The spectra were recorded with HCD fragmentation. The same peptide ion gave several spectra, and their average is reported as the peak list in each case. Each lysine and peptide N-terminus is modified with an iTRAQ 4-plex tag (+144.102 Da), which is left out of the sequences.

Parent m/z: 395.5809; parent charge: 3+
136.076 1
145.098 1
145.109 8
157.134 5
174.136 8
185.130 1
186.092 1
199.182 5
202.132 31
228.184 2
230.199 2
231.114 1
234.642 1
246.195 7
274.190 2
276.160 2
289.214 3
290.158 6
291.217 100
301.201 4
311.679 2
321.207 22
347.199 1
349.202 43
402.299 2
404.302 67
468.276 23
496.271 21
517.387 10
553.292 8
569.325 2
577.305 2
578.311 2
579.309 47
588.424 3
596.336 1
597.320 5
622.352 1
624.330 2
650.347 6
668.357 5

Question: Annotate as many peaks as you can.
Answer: y(1) (291.22), y(2) (404.30), y(3) (517.39), y(4) (588.42), b(1) (202.13), b(2) (349.20), b(3) (496.27), b(4) (597.32), b(5) (668.36), y(1)-17 (274.19), b(4)-18 (579.31), b(5)-18 (650.35), a(1) (174.14), a(2) (321.21), a(3) (468.28), a(4) (569.33), internal AL-28 (157.13), internal AL (185.13), whole tag (145.11)

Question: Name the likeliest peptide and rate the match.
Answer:
1) GFFTALLK [high, 99%]